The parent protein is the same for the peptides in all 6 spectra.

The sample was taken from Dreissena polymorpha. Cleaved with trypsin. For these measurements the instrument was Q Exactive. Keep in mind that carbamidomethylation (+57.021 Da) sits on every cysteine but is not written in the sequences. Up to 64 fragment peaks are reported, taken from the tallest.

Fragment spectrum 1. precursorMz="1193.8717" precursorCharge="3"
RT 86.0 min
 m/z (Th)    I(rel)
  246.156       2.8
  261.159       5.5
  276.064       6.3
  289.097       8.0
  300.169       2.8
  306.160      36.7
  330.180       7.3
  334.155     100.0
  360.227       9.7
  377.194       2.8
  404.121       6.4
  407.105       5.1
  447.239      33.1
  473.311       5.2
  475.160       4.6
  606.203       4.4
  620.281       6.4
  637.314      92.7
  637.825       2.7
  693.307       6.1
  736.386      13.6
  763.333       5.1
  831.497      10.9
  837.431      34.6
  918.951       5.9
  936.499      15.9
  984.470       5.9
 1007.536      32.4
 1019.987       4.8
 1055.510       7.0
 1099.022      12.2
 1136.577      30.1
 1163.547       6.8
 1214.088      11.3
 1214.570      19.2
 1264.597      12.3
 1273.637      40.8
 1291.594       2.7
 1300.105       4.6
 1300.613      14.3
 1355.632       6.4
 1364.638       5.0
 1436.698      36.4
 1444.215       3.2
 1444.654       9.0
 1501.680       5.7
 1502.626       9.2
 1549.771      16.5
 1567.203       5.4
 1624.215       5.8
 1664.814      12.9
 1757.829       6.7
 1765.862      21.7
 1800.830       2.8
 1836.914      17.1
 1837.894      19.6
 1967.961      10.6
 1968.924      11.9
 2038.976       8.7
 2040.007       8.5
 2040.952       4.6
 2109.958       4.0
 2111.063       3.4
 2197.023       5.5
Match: FWLMDCQATTESAAMATDIYHEAVTVPYMAR - high, 99%
Peak identities: y2 at 246.156; int. DC at 276.064; int. CQ at 289.097; int. WL at 300.169; a2 at 306.160; b2 at 334.155; y3 at 377.194; int. DCQ at 404.121; int. MDC at 407.105; b3 at 447.239; int. DCQA at 475.160; y5-17 at 620.281; y5 at 637.314; b5 at 693.307; y6 at 736.386; y7 at 837.431; y16(2+) at 918.951; y8 at 936.499; y17(2+) at 984.470; y9 at 1007.536; y18(2+) at 1019.987; y19(2+) at 1055.510; y20(2+) at 1099.022; y10 at 1136.577; y21(2+) at 1163.547; y23(2+) at 1264.597; y11 at 1273.637; y24-17(2+) at 1291.594; y24(2+) at 1300.105; y25-17(2+) at 1355.632; y12 at 1436.698; y27(2+) at 1501.680; y13 at 1549.771; y28(2+) at 1567.203; y14 at 1664.814; y15 at 1765.862; y16 at 1836.914; y18 at 2038.976; y20 at 2197.023

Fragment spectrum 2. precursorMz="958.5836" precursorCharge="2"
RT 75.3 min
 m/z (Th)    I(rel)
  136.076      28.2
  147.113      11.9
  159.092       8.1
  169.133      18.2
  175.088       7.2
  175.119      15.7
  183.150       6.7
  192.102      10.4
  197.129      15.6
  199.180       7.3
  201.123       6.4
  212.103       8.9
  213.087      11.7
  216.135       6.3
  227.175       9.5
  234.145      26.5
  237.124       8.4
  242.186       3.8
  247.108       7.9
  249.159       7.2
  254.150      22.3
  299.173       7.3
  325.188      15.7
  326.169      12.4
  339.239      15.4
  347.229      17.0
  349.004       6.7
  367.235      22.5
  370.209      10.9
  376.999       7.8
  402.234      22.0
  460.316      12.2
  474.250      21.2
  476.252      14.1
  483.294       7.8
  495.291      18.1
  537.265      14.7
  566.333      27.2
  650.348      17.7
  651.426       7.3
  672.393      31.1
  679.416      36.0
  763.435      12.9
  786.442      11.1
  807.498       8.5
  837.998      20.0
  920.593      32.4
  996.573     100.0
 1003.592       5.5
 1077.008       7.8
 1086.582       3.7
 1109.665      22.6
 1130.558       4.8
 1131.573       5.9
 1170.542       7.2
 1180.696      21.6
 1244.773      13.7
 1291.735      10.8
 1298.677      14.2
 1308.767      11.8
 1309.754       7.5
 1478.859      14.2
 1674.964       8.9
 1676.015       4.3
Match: KIPVGLQALPINPDIISK - high, 99%
Peak identities: y1 at 147.113; int. PV-28 at 169.133; int. PV at 197.129; int. II-28 at 199.180; int. IS at 201.123; int. NP at 212.103; int. PD at 213.087; y2-18 at 216.135; int. II at 227.175; y2 at 234.145; b2 at 242.186; int. PVG at 254.150; int. GLQ at 299.173; int. PIN at 325.188; int. PDI at 326.169; b3 at 339.239; y3 at 347.229; int. IPVG at 367.235; int. GLQA at 370.209; y4 at 460.316; int. PVGLQ at 495.291; int. PINPD at 537.265; int. PVGLQA at 566.333; int. PINPDI at 650.348; y6 at 672.393; y7 at 786.442; y16(2+) at 837.998; b9 at 920.593; y9 at 996.573; y10 at 1109.665; y11 at 1180.696; b12 at 1244.773; y12-17 at 1291.735; y14 at 1478.859

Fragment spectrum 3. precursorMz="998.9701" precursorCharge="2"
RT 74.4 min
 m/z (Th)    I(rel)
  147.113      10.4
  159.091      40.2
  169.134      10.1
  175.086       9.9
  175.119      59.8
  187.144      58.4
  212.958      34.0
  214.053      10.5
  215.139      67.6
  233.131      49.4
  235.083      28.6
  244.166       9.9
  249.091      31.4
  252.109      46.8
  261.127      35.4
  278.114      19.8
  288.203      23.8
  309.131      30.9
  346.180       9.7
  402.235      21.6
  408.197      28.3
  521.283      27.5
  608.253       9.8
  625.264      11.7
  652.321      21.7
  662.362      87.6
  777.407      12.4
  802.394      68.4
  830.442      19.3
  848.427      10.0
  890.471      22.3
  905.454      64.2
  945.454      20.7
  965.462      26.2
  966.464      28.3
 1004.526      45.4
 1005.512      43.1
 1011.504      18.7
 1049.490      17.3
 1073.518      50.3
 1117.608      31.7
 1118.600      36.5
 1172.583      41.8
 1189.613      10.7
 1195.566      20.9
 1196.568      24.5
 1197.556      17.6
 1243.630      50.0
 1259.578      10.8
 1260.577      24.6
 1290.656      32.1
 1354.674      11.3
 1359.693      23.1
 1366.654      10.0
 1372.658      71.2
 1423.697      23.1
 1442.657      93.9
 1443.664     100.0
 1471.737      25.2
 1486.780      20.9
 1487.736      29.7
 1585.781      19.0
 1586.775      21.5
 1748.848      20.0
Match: TM[Oxidation]YNVEAVQDELEAAAAR - high, 99%
Peak identities: y1 at 175.119; b2 at 249.091; b5 at 625.264; y8 at 830.442; y9 at 945.454; y10 at 1073.518; y11 at 1172.583; y12 at 1243.630; y13-18 at 1354.674; y13 at 1372.658; y14 at 1471.737; y15 at 1585.781; y15 isotope at 1586.775; y16 at 1748.848
Another precursor seems to contribute: NHGVIMPDANKENTLNQLVGAAFGAAGQR/3 at m/z 998.51, with b2 at 252.109; b3 at 309.131; b4 at 408.197; b5 at 521.283; b6 at 652.321; y10 at 905.454; y11 at 1004.526; b10 at 1049.490; y12 at 1117.608

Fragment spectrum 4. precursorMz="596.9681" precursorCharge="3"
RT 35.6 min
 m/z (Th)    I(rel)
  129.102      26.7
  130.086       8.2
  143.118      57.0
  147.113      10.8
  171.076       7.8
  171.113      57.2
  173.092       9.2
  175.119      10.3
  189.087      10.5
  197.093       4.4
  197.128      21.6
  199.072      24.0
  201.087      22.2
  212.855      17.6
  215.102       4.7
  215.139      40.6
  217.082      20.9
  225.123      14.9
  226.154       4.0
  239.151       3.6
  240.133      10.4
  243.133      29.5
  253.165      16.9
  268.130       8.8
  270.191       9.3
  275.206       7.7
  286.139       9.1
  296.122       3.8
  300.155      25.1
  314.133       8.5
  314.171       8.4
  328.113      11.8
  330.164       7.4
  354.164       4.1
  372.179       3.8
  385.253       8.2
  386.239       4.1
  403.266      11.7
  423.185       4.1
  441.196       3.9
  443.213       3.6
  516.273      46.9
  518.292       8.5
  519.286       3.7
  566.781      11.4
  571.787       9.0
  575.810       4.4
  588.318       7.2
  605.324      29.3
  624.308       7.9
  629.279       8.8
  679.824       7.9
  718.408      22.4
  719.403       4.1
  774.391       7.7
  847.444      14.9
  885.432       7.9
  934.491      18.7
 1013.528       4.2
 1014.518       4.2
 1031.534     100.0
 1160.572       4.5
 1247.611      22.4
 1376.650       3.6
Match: VAELESEPSELSDQKK - high, 99%
Peak identities: y1-18 at 129.102; y1-17 at 130.086; a2 at 143.118; y1 at 147.113; b2 at 171.113; int. AE-28 at 173.092; int. ES-28 at 189.087; int. ES-18 at 199.072; int. AE at 201.087; int. EL-28 at 215.139; int. ES at 217.082; int. EL-18 at 225.123; int. EL at 243.133; y2 at 275.206; int. SEP-18 at 296.122; b3 at 300.155; int. SEP at 314.133; int. AEL at 314.171; int. LES at 330.164; int. ELE-18 at 354.164; int. ELE at 372.179; y3-18 at 385.253; y3-17 at 386.239; y3 at 403.266; int. AELE at 443.213; y9(2+) at 516.273; y4 at 518.292; y10-18(2+) at 571.787; y5 at 605.324; y11(2+) at 624.308; int. PSELSD at 629.279; y12-18(2+) at 679.824; y6 at 718.408; y7 at 847.444; y8 at 934.491; y9-18 at 1013.528; y9-17 at 1014.518; y9 at 1031.534; y10 at 1160.572; y11 at 1247.611; y12 at 1376.650

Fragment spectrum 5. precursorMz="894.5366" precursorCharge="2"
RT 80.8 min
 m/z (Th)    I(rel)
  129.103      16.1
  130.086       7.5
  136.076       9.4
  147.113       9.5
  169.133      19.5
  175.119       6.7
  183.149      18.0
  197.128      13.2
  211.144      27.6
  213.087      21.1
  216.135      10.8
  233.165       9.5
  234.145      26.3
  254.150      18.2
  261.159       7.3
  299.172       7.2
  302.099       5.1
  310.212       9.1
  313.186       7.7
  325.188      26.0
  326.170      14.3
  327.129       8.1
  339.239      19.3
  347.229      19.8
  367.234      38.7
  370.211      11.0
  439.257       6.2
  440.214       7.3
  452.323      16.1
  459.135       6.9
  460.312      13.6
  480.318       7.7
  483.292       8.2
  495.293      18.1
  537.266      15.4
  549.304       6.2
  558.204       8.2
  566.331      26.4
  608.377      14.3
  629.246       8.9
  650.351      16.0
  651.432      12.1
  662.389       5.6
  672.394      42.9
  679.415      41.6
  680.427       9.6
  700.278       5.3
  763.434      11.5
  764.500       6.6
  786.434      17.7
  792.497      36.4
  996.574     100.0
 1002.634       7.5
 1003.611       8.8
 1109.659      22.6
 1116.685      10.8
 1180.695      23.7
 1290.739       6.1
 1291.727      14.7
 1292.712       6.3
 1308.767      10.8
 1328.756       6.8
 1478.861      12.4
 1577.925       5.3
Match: IPVGLQALPINPDIISK - high, 98%
Peak identities: y1-18 at 129.103; y1-17 at 130.086; y1 at 147.113; int. PV-28 at 169.133; a2 at 183.149; int. PV at 197.128; b2 at 211.144; int. PD at 213.087; y2-18 at 216.135; y2 at 234.145; int. PVG at 254.150; int. GLQ at 299.172; b3 at 310.212; int. LQA at 313.186; int. PIN at 325.188; int. PDI at 326.170; int. NPD at 327.129; a4 at 339.239; y3 at 347.229; b4 at 367.234; int. GLQA at 370.211; int. PDII at 439.257; int. INPD at 440.214; a5 at 452.323; y4 at 460.312; b5 at 480.318; int. PVGLQ at 495.293; int. PINPD at 537.266; int. PVGLQA at 566.331; b6 at 608.377; int. PINPDI at 650.351; b7-17 at 662.389; y6 at 672.394; b7 at 679.415; a8 at 764.500; y7 at 786.434; b8 at 792.497; y9 at 996.574; b10 at 1002.634; y10 at 1109.659; b11 at 1116.685; y11 at 1180.695; y12-18 at 1290.739; y12-17 at 1291.727; b13 at 1328.756; y14 at 1478.861; y15 at 1577.925

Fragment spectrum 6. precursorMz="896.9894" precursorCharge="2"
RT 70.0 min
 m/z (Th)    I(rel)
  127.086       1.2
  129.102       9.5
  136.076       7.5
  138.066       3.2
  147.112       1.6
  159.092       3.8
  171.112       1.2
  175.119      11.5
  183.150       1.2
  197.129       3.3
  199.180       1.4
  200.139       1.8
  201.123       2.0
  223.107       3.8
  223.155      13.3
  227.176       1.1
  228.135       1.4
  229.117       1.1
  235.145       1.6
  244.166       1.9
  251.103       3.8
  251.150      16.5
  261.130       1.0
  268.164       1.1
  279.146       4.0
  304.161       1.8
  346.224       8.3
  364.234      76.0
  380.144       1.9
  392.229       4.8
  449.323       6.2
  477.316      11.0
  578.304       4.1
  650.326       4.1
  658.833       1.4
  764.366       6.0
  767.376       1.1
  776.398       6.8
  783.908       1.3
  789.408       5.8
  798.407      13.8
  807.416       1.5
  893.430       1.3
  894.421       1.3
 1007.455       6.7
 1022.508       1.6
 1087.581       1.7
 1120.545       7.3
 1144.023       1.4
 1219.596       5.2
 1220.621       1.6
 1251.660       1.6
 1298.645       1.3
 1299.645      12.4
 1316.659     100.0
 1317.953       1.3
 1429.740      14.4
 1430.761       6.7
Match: LLHLPVLNEGEAFANR - high, 99%
Peak identities: y1 at 175.119; int. PV at 197.129; a2 at 199.180; int. LN-28 at 200.139; int. LH-28 at 223.155; b2 at 227.176; int. LN at 228.135; int. LH at 251.150; b3-18 at 346.224; b3 at 364.234; a4 at 449.323; b4 at 477.316; y5 at 578.304; y12-17(2+) at 650.326; y12(2+) at 658.833; y7 at 764.366; y14(2+) at 783.908; y9 at 1007.455; y10 at 1120.545; y11 at 1219.596; y12-18 at 1298.645; y12-17 at 1299.645; y12 at 1316.659; y13 at 1429.740

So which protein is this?
Ankyrin (DPMN_032705, A0A9D4RI74).

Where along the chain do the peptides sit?
LLHLPVLNEGEAFANR (54-69), KIPVGLQALPINPDIISK (207-224), IPVGLQALPINPDIISK (208-224), FWLMDCQATTESAAMATDIYHEAVTVPYMAR (315-345), TMYNVEAVQDELEAAAAR (589-606), VAELESEPSELSDQKK (693-708).

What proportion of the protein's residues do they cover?
Sequence coverage is 7% (99 of 1336 residues).